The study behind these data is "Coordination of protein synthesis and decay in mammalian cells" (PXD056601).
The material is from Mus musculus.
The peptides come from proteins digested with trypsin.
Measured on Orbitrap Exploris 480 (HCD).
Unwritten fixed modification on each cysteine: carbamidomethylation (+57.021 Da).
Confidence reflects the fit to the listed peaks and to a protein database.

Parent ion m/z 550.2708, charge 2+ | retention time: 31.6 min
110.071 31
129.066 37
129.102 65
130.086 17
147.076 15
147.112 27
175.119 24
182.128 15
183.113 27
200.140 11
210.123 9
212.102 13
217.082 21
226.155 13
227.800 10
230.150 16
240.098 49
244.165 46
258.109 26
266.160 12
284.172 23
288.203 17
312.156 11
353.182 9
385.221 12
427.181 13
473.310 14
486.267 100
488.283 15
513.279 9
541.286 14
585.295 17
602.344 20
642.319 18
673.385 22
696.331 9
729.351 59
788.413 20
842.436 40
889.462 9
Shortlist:
  EQLSEQTHK, secure
Modifications: none
Monoisotopic mass: 1098.5306 Da
Share of listed intensity explained: 43%
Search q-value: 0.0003
Measured neutral mass: 1098.527 Da
Order taken from the database: E1-Q2
Explained peaks:
110.071 31 imm. H
129.066 37 unknown
129.102 65 y1-H2O
130.086 17 y1-NH3
147.076 15 unknown
147.112 27 y1
175.119 24 unknown
182.128 15 unknown
183.113 27 unknown
200.140 11 unknown
210.123 9 unknown
212.102 13 unknown
217.082 21 unknown
226.155 13 unknown
227.800 10 unknown
230.150 16 unknown
240.098 49 b2-H2O
244.165 46 unknown
258.109 26 b2
266.160 12 y2-H2O
284.172 23 y2
288.203 17 unknown
312.156 11 unknown
353.182 9 b3-H2O
385.221 12 y3
427.181 13 unknown
473.310 14 unknown
486.267 100 unknown
488.283 15 unknown
513.279 9 y4
541.286 14 unknown
585.295 17 unknown
602.344 20 unknown
642.319 18 y5
673.385 22 unknown
696.331 9 unknown
729.351 59 y6
788.413 20 unknown
842.436 40 y7
889.462 9 unknown